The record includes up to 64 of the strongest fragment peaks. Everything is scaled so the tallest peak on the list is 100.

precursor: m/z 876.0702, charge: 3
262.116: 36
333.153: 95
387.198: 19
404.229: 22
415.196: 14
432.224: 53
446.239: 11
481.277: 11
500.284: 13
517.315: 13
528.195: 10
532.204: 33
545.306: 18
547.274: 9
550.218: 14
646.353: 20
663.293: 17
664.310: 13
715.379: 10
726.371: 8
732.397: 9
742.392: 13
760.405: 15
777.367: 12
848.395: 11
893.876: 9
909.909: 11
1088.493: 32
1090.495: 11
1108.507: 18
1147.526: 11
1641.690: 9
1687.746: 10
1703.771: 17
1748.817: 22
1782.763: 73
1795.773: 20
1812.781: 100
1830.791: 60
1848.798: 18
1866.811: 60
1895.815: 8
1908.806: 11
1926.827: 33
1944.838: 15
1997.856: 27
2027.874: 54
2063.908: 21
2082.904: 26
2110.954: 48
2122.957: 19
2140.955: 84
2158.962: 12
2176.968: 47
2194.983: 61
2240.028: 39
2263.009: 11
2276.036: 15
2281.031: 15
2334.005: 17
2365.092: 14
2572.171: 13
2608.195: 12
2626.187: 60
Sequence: unknown

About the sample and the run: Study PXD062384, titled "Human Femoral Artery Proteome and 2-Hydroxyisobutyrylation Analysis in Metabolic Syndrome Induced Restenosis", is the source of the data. The sample originates from Homo sapiens. Digest: trypsin. The mass spectrometer was timsTOF Pro. The peak lists were processed by MaxQuant, which moves fragments of known charge to their 1+ m/z.